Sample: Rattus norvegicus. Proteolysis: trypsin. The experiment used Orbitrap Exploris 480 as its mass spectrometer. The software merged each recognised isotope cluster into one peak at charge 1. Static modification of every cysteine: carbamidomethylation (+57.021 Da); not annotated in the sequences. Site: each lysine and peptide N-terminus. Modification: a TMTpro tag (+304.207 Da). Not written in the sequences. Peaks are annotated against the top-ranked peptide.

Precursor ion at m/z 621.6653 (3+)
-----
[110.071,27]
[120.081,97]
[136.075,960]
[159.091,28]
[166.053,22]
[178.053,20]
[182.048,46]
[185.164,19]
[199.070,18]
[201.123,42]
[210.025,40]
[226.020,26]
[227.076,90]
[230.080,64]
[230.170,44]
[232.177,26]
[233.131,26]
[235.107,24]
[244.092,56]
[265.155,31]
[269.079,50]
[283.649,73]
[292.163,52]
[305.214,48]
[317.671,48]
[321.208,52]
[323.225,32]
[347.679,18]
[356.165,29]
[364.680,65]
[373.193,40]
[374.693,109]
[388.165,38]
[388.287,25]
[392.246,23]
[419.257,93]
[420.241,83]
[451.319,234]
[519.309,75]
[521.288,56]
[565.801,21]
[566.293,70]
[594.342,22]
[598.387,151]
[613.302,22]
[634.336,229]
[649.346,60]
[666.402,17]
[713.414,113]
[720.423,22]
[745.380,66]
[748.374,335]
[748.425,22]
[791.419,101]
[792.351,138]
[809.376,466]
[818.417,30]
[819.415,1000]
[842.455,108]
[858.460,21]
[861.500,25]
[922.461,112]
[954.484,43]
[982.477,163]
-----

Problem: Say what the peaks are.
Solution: 451.319 [y1 +K], 598.387 [y2 +F], 713.414 [y3 +D], 842.455 [y4 +E], 649.346 [y8(2+)], 419.257 [b1 +N], 566.293 [b2 +M(ox)], 809.376 [b4 +QD], 922.461 [b5 +L], 745.380 [b4-CH4SO], 792.351 [b4-NH3], 858.460 [b5-CH4SO], 120.081 [immonium F], 305.214 [whole tag]

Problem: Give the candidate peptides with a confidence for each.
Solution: NM(ox)QDLVEDFK - near certain, 99%

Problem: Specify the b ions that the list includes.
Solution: b1, b2, b4 and b5.

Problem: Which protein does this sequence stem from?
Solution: Keratin, type II cytoskeletal 2 epidermal (Krt2, Q6IG02), residues 275 to 284; the same sequence is also encoded elsewhere (other genes: 1).